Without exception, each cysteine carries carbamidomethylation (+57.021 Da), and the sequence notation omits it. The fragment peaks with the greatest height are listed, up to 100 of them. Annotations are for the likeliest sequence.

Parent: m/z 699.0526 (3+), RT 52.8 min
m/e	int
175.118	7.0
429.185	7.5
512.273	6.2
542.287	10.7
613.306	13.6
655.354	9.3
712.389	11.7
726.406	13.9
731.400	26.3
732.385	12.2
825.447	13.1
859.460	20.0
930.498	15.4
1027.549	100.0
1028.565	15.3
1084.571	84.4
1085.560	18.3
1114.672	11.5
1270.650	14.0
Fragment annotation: {"y1": 175.118, "b5": 542.287, "b6": 655.354, "y14-NH3++": 712.389, "b7": 726.406, "y6": 731.400, "y7": 859.460, "y8": 930.498, "y9": 1027.549, "y10": 1084.571, "y12": 1270.650}
First choice: LAEEVIAVSVGPAQSQEVIR
Confidence: 99%
PTMs: none | Chemical formula: C91H155N25O31 | Calculated monoisotopic mass: 2094.1321 Da | Precursor mass error: +1.9 ppm | Intensity explained: 76% | Bond coverage: 10 of 19 | Organism: Drosophila melanogaster | Order taken from the database: L1-V5, S9-V10, S15-I19

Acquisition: The sample material stems from Drosophila melanogaster. Affinity purification coupled to mass spectrometry was used to identify proteins associated with four Polycomb Response Element DNA-binding factors (Combgap, Psq, Zeste and Adf1) in Drosophila. Nuclear extracts from S2 cells were immunoprecipitated with polyclonal antibodies against each factor or with non-immune rabbit IgG as a control, each in triplicate. The digestion used trypsin. Instrument: Orbitrap Fusion Lumos.